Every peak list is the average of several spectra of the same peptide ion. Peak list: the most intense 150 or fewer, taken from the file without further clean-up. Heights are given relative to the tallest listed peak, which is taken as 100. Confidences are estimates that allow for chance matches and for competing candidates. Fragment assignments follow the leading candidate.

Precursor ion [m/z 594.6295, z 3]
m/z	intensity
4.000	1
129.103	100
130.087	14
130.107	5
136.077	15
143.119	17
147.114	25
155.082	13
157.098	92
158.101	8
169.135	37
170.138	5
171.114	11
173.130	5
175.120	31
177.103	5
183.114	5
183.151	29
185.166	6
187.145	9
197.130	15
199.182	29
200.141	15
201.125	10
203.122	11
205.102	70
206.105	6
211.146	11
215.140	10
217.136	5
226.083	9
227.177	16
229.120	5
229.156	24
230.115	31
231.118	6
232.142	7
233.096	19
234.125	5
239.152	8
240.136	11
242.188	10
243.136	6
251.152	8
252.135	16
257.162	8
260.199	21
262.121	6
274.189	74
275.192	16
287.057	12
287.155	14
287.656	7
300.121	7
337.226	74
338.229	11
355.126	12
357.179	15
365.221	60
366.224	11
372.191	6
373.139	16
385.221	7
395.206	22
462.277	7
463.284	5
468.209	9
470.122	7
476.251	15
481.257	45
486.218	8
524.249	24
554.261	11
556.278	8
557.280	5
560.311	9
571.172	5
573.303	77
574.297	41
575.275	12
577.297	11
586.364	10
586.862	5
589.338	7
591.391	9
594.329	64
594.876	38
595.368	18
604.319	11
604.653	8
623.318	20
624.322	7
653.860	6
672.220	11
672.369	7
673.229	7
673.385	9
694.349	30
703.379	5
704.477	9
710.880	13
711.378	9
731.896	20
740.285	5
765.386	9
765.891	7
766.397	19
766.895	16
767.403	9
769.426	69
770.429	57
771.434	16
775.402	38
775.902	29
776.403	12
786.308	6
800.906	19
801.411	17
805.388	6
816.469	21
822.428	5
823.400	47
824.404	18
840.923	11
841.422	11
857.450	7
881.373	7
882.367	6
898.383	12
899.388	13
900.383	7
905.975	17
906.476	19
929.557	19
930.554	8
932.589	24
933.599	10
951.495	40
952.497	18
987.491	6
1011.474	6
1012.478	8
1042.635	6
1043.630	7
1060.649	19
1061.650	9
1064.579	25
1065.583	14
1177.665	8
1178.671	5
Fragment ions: 175.120 (y1), 232.142 (y2), 395.206 (y3), 524.249 (y4), 623.318 (y5), 823.400 (y7), 951.495 (y8), 476.251 (y8(2+)), 1064.579 (y9), 1177.665 (y10), 589.338 (y10(2+)), 653.860 (y11(2+)), 710.880 (y12(2+)), 775.402 (y13(2+)), 840.923 (y14(2+)), 233.096 (b2), 805.388 (y7-H2O), 766.397 (y13-H2O(2+)), 205.102 (a2), 355.126 (int. ENE-H2O), 357.179 (int. NEL), 373.139 (int. ENE), 486.218 (int. ENEL), 136.077 (Y immonium), 206.105 (a2 M+1), 624.322 (y5 M+1), 711.378 (y12(2+) M+1), 766.895 (y13-H2O(2+) M+1), 767.403 (y13-H2O(2+) M+2), 775.902 (y13(2+) M+1), 776.403 (y13(2+) M+2), 824.404 (y7 M+1), 841.422 (y14(2+) M+1), 952.497 (y8 M+1), 1065.583 (y9 M+1), 1178.671 (y10 M+1)
Top hit: TMENELLKEAVEYGR
Confidence: near certain
Modified residues: none; Explained intensity: 25%; Residues the ladder does not order: E9-A10

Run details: The sample is from Escherichia coli. Fragmentation by HCD.